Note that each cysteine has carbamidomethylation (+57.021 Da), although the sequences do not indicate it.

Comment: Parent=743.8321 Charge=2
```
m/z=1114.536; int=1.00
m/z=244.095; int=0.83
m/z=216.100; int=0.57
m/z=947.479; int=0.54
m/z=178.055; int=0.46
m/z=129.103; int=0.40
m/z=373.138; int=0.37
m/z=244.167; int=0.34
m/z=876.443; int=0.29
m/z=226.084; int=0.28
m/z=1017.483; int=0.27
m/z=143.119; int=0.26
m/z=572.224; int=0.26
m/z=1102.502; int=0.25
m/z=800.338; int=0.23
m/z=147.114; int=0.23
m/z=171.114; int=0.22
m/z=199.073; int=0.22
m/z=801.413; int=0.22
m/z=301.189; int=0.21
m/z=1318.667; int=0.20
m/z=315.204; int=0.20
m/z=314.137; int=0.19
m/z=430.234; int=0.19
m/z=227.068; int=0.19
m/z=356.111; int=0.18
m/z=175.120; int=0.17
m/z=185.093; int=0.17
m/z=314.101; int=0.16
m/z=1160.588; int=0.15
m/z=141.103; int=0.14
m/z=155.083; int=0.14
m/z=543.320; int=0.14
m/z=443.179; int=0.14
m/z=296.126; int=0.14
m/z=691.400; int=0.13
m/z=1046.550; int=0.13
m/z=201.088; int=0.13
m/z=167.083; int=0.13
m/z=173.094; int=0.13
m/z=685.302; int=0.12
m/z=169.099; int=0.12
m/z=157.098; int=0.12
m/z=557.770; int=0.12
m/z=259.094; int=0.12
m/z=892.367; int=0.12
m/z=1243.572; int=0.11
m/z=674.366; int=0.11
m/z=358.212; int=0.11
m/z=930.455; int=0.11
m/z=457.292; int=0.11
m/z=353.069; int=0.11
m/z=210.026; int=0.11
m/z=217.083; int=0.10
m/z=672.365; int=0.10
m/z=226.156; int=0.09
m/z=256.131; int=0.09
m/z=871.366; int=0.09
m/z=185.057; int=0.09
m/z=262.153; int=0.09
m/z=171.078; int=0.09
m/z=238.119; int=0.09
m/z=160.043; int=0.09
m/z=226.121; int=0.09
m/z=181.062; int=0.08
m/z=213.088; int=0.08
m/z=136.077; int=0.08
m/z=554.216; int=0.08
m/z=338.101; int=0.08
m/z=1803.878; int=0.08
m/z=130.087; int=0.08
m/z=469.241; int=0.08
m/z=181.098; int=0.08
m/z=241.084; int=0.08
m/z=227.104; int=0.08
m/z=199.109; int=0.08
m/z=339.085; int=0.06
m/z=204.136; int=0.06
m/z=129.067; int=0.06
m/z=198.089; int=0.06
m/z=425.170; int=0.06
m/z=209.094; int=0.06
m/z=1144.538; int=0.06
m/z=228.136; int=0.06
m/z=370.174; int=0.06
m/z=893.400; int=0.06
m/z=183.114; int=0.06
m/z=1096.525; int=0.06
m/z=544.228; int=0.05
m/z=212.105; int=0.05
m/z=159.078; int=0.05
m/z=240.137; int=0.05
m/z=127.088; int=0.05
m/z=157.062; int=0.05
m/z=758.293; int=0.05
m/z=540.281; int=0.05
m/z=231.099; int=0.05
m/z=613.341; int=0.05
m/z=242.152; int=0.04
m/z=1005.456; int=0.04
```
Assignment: NEEPSEEEIDAPK
Probability correct: 90%
Modifications: none | Mass error: +1.7 ppm | Cleavages seen: 11 of 12 | Neutral mass: 1485.650 Da | Residues whose order the peaks leave open: N1-E2
Peak identities: 129.103 y1-H2O, 130.087 y1-NH3, 147.114 y1, 216.100 a2, 226.084 b2-H2O, 226.156 y2-H2O, 227.068 b2-NH3, 244.095 b2, 244.167 y2, 296.126 internal-EPS-H2O, 314.137 internal-EPS, 315.204 y3, 356.111 b3-NH3, 373.138 b3, 430.234 y4, 443.179 internal-EEPS, 543.320 y5, 557.770 y10²⁺, 572.224 internal-PSEEE, 672.365 y6, 801.413 y7, 930.455 y8, 1017.483 y9, 1096.525 y10-H2O, 1114.536 y10, 1243.572 y11

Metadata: Sample organism: Homo sapiens. Digestion protease: trypsin. Measurements were performed with Q Exactive as the instrument. Fragment m/z values are singly charged equivalents where a charge could be assigned, and as recorded otherwise.